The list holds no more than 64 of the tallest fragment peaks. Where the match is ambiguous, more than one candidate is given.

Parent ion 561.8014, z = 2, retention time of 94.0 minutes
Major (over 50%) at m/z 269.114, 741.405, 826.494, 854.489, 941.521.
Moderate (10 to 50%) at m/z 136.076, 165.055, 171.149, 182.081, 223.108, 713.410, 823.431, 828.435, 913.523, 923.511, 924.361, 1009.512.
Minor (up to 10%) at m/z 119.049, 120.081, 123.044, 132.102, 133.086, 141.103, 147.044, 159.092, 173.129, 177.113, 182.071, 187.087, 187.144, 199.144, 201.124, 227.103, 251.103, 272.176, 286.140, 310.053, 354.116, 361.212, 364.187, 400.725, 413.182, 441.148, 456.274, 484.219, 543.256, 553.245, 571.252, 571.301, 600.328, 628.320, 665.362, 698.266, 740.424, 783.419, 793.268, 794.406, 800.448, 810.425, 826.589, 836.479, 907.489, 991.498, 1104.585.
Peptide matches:
1) LWRDGLLSY (prob. 0.99)
Formula: C53H79N13O14 | Calculated monoisotopic mass: 1121.5869 Da | Mass error: +1.2 ppm | Protein: Epithelial discoidin domain-containing receptor 1 (DDR1, Q08345) | Protein positions: 186-194 | Order not shown by the fragments: none
Assignments:
- b7, 854.489
- a7, 826.494
- b6, 741.405
- b8, 941.521
- y2, 269.114
- y1, 182.081
- a6, 713.410
- Y immonium, 136.076
- a8, 913.523
- b8-H2O, 923.511
- y7, 823.431
- y8, 1009.512
- b5, 628.320
- y2-H2O, 251.103
- W immonium, 159.092
- int(LS), 201.124
- int(LS-CO), 173.129
- y8-H2O, 991.498
- b3, 456.274
- b4, 571.301
- a5, 600.328
- a2, 272.176
- y3-H2O, 364.187
- b7-H2O, 836.479
- int(DGL), 286.140

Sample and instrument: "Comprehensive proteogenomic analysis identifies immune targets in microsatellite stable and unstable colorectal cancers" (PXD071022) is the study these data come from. This one is from Homo sapiens. Experimental condition: material: primary tumor tissue (colon); clinical group: colorectal adenocarcinoma; extract: HLA class I peptides (W6/32 immunoprecipitation). Protease: none. Spectra were acquired on Orbitrap Ascend.